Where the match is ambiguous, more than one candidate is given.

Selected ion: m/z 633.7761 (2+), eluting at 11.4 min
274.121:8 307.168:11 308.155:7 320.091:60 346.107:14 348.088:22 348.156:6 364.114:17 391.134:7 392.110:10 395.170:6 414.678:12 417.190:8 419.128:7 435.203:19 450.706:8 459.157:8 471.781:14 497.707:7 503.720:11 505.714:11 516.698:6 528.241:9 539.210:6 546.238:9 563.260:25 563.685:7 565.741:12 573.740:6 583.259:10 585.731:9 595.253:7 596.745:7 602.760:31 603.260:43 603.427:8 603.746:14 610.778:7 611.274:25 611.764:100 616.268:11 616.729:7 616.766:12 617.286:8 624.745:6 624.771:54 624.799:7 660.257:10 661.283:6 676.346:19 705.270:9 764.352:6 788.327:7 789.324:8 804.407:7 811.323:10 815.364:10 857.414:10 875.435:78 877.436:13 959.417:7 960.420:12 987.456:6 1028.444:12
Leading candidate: THEAQIQEMR + an aluminium ion in place of three protons (+23.958 Da) (site open) - good
Protein match: Myosin-9 (MYH9, P35579)
Ions assigned: 364.114 a3, 392.110 b3, 417.190 y3-18, 435.203 y3, 505.714 y8-18^2, 546.238 y4-17, 563.260 y4, 583.259 y9^2, 624.771 p-18^2, 676.346 y5, 804.407 y6, 857.414 y7-18, 875.435 y7, 1028.444 y8

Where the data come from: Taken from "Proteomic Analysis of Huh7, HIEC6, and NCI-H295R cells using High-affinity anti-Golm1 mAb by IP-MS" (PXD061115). The sample originates from Homo sapiens. Recorded for this sample: strain: NCI-H295R; treatment: control IgG pull-down; extract: immunoprecipitation. Peptides were generated by digestion with trypsin. What were the spectra measured on? Bruker Daltonics timsTOF series.